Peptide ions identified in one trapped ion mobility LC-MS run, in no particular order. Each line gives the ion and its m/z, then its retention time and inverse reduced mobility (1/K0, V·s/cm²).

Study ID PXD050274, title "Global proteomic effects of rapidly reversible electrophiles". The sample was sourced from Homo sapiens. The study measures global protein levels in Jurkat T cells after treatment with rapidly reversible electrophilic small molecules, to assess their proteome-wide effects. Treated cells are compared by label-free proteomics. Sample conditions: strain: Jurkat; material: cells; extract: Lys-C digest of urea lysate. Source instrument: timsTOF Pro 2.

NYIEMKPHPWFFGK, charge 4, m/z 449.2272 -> 1/K0 0.761, RT 35.4 min
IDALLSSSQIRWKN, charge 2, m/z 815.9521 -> 1/K0 1.078, RT 33.3 min
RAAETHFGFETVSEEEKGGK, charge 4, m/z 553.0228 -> 1/K0 0.852, RT 23.7 min
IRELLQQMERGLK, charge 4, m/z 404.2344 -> 1/K0 0.717, RT 30.8 min
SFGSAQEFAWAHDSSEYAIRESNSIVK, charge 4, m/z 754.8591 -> 1/K0 0.973, RT 37.3 min
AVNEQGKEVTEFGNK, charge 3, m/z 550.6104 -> 1/K0 0.803, RT 20.5 min
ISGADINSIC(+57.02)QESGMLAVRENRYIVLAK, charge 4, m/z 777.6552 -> 1/K0 0.959, RT 38.2 min
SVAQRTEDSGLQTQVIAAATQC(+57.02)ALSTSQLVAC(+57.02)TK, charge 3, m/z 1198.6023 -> 1/K0 1.008, RT 44.9 min
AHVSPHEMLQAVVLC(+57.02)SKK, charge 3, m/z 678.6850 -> 1/K0 0.927, RT 29.5 min
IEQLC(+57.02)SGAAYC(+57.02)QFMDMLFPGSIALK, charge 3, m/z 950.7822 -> 1/K0 0.989, RT 55.4 min
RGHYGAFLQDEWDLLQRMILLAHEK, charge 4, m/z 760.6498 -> 1/K0 0.960, RT 48.5 min
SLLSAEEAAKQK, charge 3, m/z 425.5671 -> 1/K0 0.747, RT 21.9 min
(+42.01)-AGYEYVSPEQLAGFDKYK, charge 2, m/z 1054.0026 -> 1/K0 1.182, RT 40.7 min
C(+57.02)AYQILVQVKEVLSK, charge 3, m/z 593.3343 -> 1/K0 0.837, RT 44.1 min
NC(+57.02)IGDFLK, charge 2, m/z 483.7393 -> 1/K0 0.803, RT 33.3 min
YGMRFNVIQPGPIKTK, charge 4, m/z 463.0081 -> 1/K0 0.773, RT 30.6 min
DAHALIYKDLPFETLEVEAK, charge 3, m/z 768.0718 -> 1/K0 0.932, RT 40.4 min
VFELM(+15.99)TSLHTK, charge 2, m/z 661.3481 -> 1/K0 0.970, RT 28.8 min
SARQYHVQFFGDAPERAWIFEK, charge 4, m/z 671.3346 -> 1/K0 0.956, RT 36.2 min
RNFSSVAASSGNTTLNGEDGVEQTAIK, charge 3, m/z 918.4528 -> 1/K0 0.971, RT 27.9 min
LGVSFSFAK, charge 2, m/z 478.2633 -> 1/K0 0.771, RT 35.7 min
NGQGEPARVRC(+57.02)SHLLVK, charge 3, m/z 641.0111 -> 1/K0 0.868, RT 18.8 min
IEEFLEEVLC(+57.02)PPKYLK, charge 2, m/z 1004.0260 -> 1/K0 1.214, RT 44.8 min
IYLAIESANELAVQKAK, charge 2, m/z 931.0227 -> 1/K0 1.174, RT 34.3 min
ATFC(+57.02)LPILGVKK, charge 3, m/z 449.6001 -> 1/K0 0.728, RT 38.4 min
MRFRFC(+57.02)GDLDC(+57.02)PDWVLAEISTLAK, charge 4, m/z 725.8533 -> 1/K0 0.929, RT 50.0 min
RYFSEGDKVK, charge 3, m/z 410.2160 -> 1/K0 0.712, RT 16.7 min
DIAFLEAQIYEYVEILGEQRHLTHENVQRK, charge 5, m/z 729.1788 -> 1/K0 0.896, RT 49.7 min
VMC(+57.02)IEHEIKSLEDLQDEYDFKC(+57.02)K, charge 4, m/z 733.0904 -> 1/K0 0.912, RT 39.4 min
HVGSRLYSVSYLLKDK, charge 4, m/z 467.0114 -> 1/K0 0.768, RT 29.0 min
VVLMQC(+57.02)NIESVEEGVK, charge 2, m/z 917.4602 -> 1/K0 1.089, RT 35.6 min